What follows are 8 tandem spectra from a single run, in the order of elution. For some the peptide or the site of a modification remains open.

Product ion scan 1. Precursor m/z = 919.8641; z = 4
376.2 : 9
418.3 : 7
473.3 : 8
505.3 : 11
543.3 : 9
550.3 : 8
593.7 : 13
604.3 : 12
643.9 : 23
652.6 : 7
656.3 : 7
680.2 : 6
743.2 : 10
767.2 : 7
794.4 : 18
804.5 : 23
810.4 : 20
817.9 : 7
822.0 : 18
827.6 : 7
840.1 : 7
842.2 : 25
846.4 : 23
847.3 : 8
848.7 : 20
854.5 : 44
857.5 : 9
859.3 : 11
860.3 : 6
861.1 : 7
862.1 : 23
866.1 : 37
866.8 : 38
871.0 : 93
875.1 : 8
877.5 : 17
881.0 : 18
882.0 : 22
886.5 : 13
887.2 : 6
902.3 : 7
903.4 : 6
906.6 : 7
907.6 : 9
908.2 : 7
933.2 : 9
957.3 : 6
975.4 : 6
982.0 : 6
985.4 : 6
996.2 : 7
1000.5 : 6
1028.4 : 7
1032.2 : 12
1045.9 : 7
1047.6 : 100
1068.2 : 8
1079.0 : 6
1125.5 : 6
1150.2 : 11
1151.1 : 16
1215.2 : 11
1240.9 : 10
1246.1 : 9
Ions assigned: y3 = 418.3; y5 = 680.2; y6 = 767.2; y7 = 854.5; y9 = 1150.2; y13^2 = 859.3; y20^2 = 1246.1; b3 = 543.3; b4 = 656.3; b6 = 857.5; b7 = 985.4; y11-98^2 = 652.6; y13-98^2 = 810.4; y14-98^2 = 875.1; y17-98^2 = 1032.2; b20-98^2 = 1215.2
Suggested sequence: (+229.16)-TPDLSNQNSSDQANEEWET(+79.97)AS(+79.97)ESSDFNER
P(correct): 0.50
Next best: (+229.16)-TPDLSNQNSSDQANEEWETAS(+79.97)ESS(+79.97)DFNER, 0.10; (+229.16)-TPDLSNQNSSDQANEEWETAS(+79.97)ES(+79.97)SDFNER, 0.10; (+229.16)-TPDLSNQNSSDQANEEWET(+79.97)ASESS(+79.97)DFNER, 0.10
Positional isomers that this scan does not fully resolve.
Precursor neutral mass: 3675.427 Da

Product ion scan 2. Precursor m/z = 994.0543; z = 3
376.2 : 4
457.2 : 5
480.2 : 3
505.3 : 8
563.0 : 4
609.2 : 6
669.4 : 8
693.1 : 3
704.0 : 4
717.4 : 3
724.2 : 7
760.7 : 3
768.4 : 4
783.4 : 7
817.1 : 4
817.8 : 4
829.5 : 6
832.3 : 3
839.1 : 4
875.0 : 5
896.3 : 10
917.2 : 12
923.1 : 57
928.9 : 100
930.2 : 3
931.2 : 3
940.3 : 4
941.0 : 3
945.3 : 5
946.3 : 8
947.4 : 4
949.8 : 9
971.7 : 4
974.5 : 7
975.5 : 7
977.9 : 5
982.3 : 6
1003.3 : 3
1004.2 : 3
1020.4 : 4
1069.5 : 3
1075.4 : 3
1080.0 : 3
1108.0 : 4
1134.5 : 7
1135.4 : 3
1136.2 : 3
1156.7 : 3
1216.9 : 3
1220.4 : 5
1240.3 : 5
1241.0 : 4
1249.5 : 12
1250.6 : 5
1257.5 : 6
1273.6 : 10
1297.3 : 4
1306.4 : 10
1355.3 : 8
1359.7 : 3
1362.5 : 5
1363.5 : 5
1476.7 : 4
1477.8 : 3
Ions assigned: y4 = 480.2; y5 = 609.2; y6 = 724.2; b2 = 457.2; b5 = 783.4; b6 = 946.3; b7 = 1003.3; b8 = 1134.5; b9 = 1249.5; b10 = 1362.5; b11 = 1476.7; y9-98^2 = 505.3; y13-98^2 = 760.7; y15-98^2 = 875.0; b17-98^2 = 1080.0; b21-98^2 = 1306.4; b6+i = 947.4; b8+i = 1135.4; b9+i = 1250.6; b10+i = 1363.5; b11+i = 1477.8
Suggested sequence: (+229.16)-INPDNYGMDLNS(+79.97)DDS(+79.97)TDDEAHPR
P(correct): 0.60
Next best: (+229.16)-INPDNYGMDLNS(+79.97)DDST(+79.97)DDEAHPR, 0.35
Positional isomers that this scan does not fully resolve.
Protein: Inner centromere protein (INCENP, Q9NQS7)
Position in protein: 817-839
Precursor neutral mass: 2979.141 Da

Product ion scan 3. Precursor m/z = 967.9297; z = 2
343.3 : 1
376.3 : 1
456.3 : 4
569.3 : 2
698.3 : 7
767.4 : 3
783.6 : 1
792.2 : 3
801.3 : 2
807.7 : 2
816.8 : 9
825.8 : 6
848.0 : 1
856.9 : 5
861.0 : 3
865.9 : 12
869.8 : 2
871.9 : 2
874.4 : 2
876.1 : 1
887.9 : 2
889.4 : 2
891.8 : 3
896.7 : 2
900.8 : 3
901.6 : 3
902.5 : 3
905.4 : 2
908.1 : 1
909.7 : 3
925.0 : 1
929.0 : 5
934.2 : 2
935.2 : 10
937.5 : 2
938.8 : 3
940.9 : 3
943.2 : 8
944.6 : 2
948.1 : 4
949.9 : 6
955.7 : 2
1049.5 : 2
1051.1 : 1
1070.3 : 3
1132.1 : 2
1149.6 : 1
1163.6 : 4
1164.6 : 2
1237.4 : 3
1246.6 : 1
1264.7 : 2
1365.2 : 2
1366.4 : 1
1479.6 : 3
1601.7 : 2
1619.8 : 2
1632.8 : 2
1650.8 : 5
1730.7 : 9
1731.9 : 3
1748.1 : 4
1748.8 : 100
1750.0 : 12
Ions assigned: y10 = 1070.3; y11 = 1237.4; y13 = 1479.6; b2 = 456.3; b3 = 569.3; b4 = 698.3; b8 = 1163.6; b12 = 1619.8; b13 = 1748.8; b5-98 = 767.4; b9-18 = 1246.6; b12-18 = 1601.7; b13-98 = 1650.8; b13-18 = 1730.7; b8+i = 1164.6; b13-18+i = 1731.9
Suggested sequence: (+229.16)-LIIES(+79.97)PSNTS(+79.97)STEPA
P(correct): 0.40
Next best: (+229.16)-LIIES(+79.97)PSNTSS(+79.97)TEPA, 0.35; (+229.16)-LIIES(+79.97)PSNT(+79.97)SSTEPA, 0.10; (+229.16)-LIIES(+79.97)PSNTSST(+79.97)EPA, 0.05
Positional isomers that this scan does not fully resolve.
Protein: Coilin (COIL, P38432)
Position in protein: 562-576
Precursor neutral mass: 1933.845 Da

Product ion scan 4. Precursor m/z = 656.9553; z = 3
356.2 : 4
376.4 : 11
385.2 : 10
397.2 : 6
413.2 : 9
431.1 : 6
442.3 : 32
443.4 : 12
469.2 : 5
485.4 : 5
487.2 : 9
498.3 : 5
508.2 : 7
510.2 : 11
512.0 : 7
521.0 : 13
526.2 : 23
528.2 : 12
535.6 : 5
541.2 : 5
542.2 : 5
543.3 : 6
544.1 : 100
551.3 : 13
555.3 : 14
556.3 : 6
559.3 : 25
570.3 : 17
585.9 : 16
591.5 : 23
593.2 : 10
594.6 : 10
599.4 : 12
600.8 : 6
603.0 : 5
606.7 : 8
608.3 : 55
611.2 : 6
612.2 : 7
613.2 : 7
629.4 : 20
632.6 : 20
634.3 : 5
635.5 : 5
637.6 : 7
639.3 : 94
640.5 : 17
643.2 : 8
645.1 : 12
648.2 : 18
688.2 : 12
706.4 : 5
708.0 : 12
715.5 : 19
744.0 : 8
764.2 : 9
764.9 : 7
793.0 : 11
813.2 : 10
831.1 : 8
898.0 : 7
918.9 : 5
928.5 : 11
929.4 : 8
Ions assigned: y3 = 385.2; y4 = 442.3; y5 = 555.3; y9^2 = 541.2; b2 = 498.3; b3 = 645.1; b7^2 = 528.2; b8^2 = 585.9; b9^2 = 643.2; b10^2 = 708.0; b11^2 = 764.2; b12^2 = 793.0; b14^2 = 898.0; b5-18 = 813.2; b11-98^2 = 715.5; b12-98^2 = 744.0; y4+i = 443.4; y5+i = 556.3
Suggested sequence: (+229.16)-TS(+79.97)FSVGS(+79.97)DDELGPIR
P(correct): 0.55
Next best: (+229.16)-TSFS(+79.97)VGS(+79.97)DDELGPIR, 0.20; (+229.16)-T(+79.97)SFSVGS(+79.97)DDELGPIR, 0.10
Positional isomers that this scan does not fully resolve.
Protein: Rho GTPase-activating protein 35 (ARHGAP35, Q9NRY4)
Position in protein: 1173-1187
Precursor neutral mass: 1967.844 Da

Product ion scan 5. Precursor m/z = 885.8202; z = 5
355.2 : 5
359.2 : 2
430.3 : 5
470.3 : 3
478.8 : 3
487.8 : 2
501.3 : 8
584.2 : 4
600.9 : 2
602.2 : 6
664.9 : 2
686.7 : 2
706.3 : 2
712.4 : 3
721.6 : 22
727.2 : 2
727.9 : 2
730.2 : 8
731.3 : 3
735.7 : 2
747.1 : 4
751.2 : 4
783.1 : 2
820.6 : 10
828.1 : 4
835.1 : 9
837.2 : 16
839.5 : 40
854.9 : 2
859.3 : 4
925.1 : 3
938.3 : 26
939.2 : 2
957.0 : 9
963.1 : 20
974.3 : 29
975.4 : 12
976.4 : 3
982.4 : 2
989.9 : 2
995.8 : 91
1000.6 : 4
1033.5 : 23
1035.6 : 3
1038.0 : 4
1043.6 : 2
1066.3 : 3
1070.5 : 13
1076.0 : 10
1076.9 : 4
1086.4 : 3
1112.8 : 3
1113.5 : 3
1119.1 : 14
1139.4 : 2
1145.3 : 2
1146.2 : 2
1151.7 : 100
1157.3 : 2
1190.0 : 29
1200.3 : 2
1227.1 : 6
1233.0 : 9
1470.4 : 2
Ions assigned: y14^2 = 820.6; y22^3 = 839.5; y26^3 = 995.8; y28^3 = 1076.0; b1 = 359.2; b3 = 501.3; b4 = 602.2; b5 = 730.2; b6 = 859.3; b7 = 974.3; b4-18 = 584.2; y25^3 or y26-98^3 = 963.1; b29^3 or y30^3 = 1151.7; b5+i = 731.3; b7+i = 975.4
Suggested sequence: (+229.16)-EAATQEDPEQLPELEAHGVS(+79.97)ESEGEERPVAEEEILLR
P(correct): 0.50
Next best: (+229.16)-EAATQEDPEQLPELEAHGVSES(+79.97)EGEERPVAEEEILLR, 0.50
Positional isomers that this scan does not fully resolve.
Protein: U3 small nucleolar RNA-associated protein 14 homolog A (UTP14A, Q9BVJ6)
Position in protein: 386-422
Precursor neutral mass: 4424.065 Da

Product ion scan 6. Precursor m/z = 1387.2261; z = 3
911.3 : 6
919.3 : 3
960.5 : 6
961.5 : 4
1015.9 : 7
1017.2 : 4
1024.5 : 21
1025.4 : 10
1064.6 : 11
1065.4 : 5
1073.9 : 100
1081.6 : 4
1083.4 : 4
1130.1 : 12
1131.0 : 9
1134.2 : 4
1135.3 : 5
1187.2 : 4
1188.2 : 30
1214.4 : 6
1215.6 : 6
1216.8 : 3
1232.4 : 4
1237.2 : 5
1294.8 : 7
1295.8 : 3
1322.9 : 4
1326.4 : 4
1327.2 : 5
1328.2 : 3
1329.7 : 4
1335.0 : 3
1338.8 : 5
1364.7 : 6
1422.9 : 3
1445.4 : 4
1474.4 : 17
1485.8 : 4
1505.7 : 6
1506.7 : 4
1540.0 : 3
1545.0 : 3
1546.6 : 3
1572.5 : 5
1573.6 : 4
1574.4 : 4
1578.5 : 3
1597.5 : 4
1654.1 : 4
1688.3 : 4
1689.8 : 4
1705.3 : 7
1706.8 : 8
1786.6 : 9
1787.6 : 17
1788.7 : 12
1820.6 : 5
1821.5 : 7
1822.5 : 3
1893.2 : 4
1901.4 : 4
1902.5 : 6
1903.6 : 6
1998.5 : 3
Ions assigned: y6 = 1017.2; y8 = 1232.4; y14 = 1820.6; y17^2 = 1073.9; y18^2 = 1130.1; y20^2 = 1237.2; b7 = 1083.4; b12 = 1572.5; b14 = 1786.6; y6-98 = 919.3; y17-18^2 = 1064.6; y20-98^2 = 1188.2; y17-98^2 or y16^2 = 1024.5; b12+i = 1573.6
Suggested sequence: (+229.16)-FSEMMNNMGGDEDVDLPEVDGADDDSQDS(+79.97)DDEK(+229.16)
P(correct): 0.50
Next best: (+229.16)-FSEMMNNMGGDEDVDLPEVDGADDDS(+79.97)QDSDDEK(+229.16), 0.40
Positional isomers that this scan does not fully resolve.
Protein: Prostaglandin E synthase 3 (PTGES3, Q15185)
Position in protein: 123-155
Precursor neutral mass: 4158.656 Da

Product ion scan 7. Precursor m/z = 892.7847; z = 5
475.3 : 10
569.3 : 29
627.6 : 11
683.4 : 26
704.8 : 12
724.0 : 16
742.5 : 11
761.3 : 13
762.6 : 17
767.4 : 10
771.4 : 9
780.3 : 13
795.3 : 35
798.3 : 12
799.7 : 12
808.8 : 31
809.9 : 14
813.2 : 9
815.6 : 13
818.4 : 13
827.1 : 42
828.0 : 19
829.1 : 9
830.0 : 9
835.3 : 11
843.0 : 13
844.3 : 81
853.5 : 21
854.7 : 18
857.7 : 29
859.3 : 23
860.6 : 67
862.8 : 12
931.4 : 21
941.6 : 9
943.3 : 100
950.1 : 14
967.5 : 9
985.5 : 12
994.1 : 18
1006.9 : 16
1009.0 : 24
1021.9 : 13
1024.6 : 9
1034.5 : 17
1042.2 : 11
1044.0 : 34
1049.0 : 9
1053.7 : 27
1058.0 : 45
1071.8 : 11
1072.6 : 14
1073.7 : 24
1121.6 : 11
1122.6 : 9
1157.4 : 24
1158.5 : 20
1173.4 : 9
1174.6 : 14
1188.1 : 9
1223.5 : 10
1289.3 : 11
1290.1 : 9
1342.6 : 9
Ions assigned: y16^2 = 943.3; y20^2 = 1188.1; b5 = 683.4; b19^2 = 1044.0
Suggested sequence: (+229.16)-LGLGIDEDDPTADDTSAAVTEEMPPLEGDDDTS(+79.97)RMEEVD
P(correct): 0.40
Next best: (+229.16)-LGLGIDEDDPTADDTSAAVTEEMPPLEGDDDT(+79.97)SRMEEVD, 0.15
Positional isomers that this scan does not fully resolve.
Precursor neutral mass: 4458.887 Da

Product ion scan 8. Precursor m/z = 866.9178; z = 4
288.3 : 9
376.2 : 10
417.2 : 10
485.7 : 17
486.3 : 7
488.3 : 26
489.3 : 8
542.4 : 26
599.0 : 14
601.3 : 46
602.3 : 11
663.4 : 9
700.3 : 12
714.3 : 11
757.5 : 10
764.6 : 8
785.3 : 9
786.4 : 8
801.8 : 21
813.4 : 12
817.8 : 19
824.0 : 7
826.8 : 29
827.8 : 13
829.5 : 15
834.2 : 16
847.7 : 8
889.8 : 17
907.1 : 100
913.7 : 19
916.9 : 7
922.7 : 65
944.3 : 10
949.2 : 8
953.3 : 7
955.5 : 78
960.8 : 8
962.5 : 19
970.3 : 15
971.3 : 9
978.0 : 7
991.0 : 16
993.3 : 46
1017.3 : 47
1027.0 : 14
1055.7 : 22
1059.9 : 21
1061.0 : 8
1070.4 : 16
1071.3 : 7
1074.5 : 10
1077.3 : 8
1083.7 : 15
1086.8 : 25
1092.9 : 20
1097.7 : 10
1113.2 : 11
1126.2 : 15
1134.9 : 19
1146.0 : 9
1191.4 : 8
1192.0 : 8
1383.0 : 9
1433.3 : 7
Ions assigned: y2 = 288.3; y3 = 417.2; y6 = 700.3; y7 = 829.5; y8 = 944.3; y16^2 = 962.5; y17^2 = 1027.0; y18^2 = 1070.4; y19^2 = 1134.9; y20^2 = 1192.0; y26^3 = 993.3; b5 = 785.3; b8 = 1083.7; b14^2 = 907.1; b16^2 = 991.0; b18^2 = 1113.2; b22^2 = 1383.0; y17-98^2 = 978.0; y19-18^2 = 1126.2; y4 or b2 = 488.3; y5 or b3 = 601.3; b4 or y18^3 = 714.3; b6 or y16-98^2 = 913.7; b15^2 or y25^3 = 955.5
Suggested sequence: (+229.16)-EELIAQGLLESEDRPAEDS(+79.97)EDEVLAELR
P(correct): 0.99
Modified residues: a TMT 6/10/11-plex tag on the N-terminus and phosphorylation on S19
Protein: Transcriptional adapter 3 (TADA3, O75528)
Position in protein: 320-347
Precursor neutral mass: 3463.642 Da

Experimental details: The sample analysed here came from Homo sapiens. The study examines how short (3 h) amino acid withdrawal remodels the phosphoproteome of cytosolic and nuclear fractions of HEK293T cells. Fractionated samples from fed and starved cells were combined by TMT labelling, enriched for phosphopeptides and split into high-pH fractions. Sample conditions: strain: HEK293T; material: cells; extract: phosphopeptide enrichment (Fe-NTA); fraction: 2. Peptides were produced with trypsin as the protease. Acquisition: CID on Orbitrap Fusion Lumos. The fragment scans are low resolution (about ±0.5 m/z).